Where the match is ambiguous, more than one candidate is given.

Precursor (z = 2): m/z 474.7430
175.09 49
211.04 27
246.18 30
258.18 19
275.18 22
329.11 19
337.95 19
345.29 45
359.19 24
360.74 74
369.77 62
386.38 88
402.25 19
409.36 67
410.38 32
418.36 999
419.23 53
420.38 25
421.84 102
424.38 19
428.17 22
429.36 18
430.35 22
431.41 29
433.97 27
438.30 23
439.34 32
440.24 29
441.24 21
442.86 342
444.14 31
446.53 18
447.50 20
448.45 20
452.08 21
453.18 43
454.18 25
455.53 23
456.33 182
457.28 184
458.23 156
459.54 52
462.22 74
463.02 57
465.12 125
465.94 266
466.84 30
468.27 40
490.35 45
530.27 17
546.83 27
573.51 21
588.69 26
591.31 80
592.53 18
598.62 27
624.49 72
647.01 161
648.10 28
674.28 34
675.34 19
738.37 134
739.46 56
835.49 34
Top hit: LPM(+15.99)TAGSGAK
Confidence in the match: 0.99
Runners-up: n/a
Modifications: oxidation on M3; Monoisotopic mass: 947.4746 Da; Matched intensity: 39%; Backbone bonds with an ion: 6 of 9; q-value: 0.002; Order not fixed by the main ion series: G6-S7, G8-K10
Interpreted peaks: y_3 = 275.18, y_4-NH3 = 345.29, y_9++ = 418.36, prec-H2O++ = 465.94, y_6 = 490.35, b_5 = 530.27, y_7 = 591.31, b_7 = 674.28, b_7 isotope = 675.34, y_8 = 738.37, y_8 isotope = 739.46, y_9 = 835.49

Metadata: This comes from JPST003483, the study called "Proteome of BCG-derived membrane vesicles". Species sampled: Mycobacterium tuberculosis variant bovis BCG. Vesicle proteins (10 µg) separated by 12% SDS-PAGE, Coomassie stained, 4 gel pieces per lane excised, reduced, alkylated, trypsin in-gel digested; nanoLC-MS/MS on Orbitrap Velos Pro with Advance UHPLC. Sample conditions: strain: BCG; material: membrane vesicles; extract: SDS-PAGE in-gel tryptic digest. Proteolytic enzyme: trypsin. Which instrument? LTQ Orbitrap Velos Pro. Fragment m/z values are accurate only to about 0.5.